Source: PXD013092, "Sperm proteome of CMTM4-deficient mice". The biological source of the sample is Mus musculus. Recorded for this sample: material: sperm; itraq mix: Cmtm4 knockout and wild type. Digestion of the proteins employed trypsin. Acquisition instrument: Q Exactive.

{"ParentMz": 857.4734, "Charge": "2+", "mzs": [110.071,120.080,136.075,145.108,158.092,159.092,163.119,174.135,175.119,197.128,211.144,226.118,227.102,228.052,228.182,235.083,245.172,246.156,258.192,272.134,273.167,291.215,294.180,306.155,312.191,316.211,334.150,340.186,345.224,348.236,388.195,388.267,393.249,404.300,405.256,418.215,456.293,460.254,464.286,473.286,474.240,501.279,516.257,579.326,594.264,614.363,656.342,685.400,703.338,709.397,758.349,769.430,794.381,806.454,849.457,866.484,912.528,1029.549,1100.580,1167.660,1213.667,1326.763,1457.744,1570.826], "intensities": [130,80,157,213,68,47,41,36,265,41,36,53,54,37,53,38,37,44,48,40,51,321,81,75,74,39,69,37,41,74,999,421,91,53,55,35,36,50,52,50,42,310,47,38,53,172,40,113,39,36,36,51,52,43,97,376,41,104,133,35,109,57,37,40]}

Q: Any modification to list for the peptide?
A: Yes. Modification entry: an iTRAQ 4-plex tag on the N-terminus.

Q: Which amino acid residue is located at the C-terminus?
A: Arginine, written R.

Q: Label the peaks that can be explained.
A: [(175.119, "y1"), (474.240, "y5"), (769.430, "y8"), (866.484, "y9"), (1029.549, "y10"), (1100.580, "y11"), (1213.667, "y12"), (1326.763, "y13"), (273.167, "b2"), (388.195, "b3"), (501.279, "b4"), (614.363, "b5"), (685.400, "b6"), (158.092, "y1-NH3"), (272.134, "y2-NH3"), (849.457, "y9-NH3"), (174.135, "a1"), (245.172, "a2"), (473.286, "a4"), (197.128, "internal PV"), (294.180, "internal PPV"), (393.249, "internal PPVV"), (464.286, "internal PPVVA"), (136.075, "imm(Y)"), (145.108, "whole tag")]

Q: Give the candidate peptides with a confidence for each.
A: [iTRAQ4plex]-GADILAYPPVVAGGNR (prob. 0.99)

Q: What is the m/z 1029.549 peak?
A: m/z: 1029.549 | Ion: y10 | Description: the last 10 residues (YPPVVAGGNR), charge 1+

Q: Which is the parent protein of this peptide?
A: Xaa-Pro aminopeptidase 3 (Xpnpep3, B7ZMP1), residues 294 to 309.